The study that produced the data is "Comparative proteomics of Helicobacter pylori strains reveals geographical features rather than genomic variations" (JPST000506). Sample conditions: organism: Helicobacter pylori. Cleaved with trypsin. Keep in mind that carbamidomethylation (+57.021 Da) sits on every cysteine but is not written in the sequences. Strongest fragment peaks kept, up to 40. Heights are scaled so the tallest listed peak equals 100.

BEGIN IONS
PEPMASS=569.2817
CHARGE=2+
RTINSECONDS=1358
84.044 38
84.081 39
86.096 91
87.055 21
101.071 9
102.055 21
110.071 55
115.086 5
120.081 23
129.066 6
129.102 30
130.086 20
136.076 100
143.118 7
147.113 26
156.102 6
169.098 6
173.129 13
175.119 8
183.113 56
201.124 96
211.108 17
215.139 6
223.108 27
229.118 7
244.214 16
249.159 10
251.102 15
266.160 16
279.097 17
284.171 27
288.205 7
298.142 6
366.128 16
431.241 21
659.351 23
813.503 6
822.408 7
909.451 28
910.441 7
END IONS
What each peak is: 147.113 = y1 +K; 284.171 = y2 +H; 431.241 = y3 +F; 659.351 = y5 +DL; 822.408 = y6 +Y; 909.451 = y7 +S; 229.118 = b2 +EV; 129.102 = y1-H2O; 130.086 = y1-NH3; 266.160 = y2-H2O; 211.108 = b2-H2O; 298.142 = b3-H2O; 102.055 = a1; 201.124 = a2; 223.108 = SY-CO internal; 251.102 = SY internal; 279.097 = YD internal; 366.128 = SYD internal; 84.044 = E-H2O immonium; 84.081 = K-NH3 immonium; 86.096 = L/I immonium; 110.071 = H immonium; 120.081 = F immonium; 136.076 = Y immonium
Matches:
* EVSYDLFHK 0.99
Modifications: none | Chemical formula: C53H76N12O16 | Calculated mass: 1136.5502 Da | Precursor mass error: -1.2 ppm | Matched intensity: 80% | Bonds covered: 6 of 8 | Measured neutral mass: 1136.549 Da | Residues whose order the peaks leave open: E1-V2, D5-L6